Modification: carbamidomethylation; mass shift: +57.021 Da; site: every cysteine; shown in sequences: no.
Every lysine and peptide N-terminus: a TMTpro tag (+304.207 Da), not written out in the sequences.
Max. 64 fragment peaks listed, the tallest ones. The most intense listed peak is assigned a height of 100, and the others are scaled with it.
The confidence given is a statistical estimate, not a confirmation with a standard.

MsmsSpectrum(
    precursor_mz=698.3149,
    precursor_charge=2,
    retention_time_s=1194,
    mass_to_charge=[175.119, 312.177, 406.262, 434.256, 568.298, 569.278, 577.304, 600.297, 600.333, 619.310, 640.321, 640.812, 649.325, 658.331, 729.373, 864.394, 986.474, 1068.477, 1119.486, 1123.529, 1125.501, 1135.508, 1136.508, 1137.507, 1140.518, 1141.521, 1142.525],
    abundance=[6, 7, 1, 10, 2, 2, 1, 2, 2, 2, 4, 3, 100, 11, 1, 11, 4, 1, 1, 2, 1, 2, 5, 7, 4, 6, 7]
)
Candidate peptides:
#1 EPS[Phospho]EQEHR (0.99)
Formula: C48[13C]7H88N15[15N]2O23P
Matched intensity: 71%
Backbone bonds with an ion: 4 of 7
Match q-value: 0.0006
Taxon: Homo sapiens
Order not fixed by the main ion series: P2-E4, Q5-E6
Peak labels:
y1: 175.12
y2: 312.18
a1: 406.26
b1: 434.26
y4: 569.28
b3-H3PO4: 600.33
p-H3PO4^2: 649.33
b4-H3PO4: 729.37
y7-H3PO4: 864.39
b6-H3PO4: 986.47
b7-H3PO4: 1123.53

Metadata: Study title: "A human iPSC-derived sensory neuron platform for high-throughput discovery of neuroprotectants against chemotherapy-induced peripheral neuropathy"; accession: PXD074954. Sample species: Homo sapiens. Experimental condition: run type: fraction series; extract: Fe-NTA phosphopeptide enrichment; fraction: 17. Digestion: trypsin. The measurements used Orbitrap Ascend as the mass spectrometer and HCD for fragmentation.